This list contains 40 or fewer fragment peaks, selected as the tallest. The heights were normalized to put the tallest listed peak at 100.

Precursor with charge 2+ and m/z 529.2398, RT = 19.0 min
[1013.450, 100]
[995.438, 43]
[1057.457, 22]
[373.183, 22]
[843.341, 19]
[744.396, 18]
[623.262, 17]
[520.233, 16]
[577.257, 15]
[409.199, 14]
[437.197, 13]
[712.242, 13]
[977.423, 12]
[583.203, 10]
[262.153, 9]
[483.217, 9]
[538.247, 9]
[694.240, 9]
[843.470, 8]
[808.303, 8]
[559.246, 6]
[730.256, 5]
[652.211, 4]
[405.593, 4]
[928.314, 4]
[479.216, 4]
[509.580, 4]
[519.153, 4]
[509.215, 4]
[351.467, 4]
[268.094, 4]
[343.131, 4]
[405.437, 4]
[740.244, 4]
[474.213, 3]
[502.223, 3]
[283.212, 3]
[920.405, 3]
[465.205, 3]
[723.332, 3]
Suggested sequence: TLLEGEESR, carrying an aluminium ion in place of three protons (+23.958 Da) at an undetermined site
Confidence in the match: 0.90
From protein: Keratin, type II cytoskeletal 1 (KRT1, P04264); Location: 484-492; Protein's organism: Homo sapiens
Peak assignments: [(262.153, "y2"), (373.183, "y3-H2O"), (437.197, "int. LLE[Cation:Al]G"), (502.223, "y4-H2O"), (520.233, "y4"), (538.247, "b5"), (559.246, "y5-H2O"), (577.257, "y5"), (712.242, "y6-H2O"), (730.256, "y6"), (843.341, "y7")]

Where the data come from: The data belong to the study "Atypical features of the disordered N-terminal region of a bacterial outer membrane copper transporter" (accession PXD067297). Sample from Caulobacter vibrioides NA1000. Periplasmic/OM extraction with Zwittergent, FASP digestion with trypsin or trypsin/Glu-C, nanoElute C18 column, timsTOF Pro PASEF, Mascot search. Recorded for this sample: strain: NA1000; medium: PYE. Protein digestion was performed with trypsin. Which instrument? timsTOF Pro.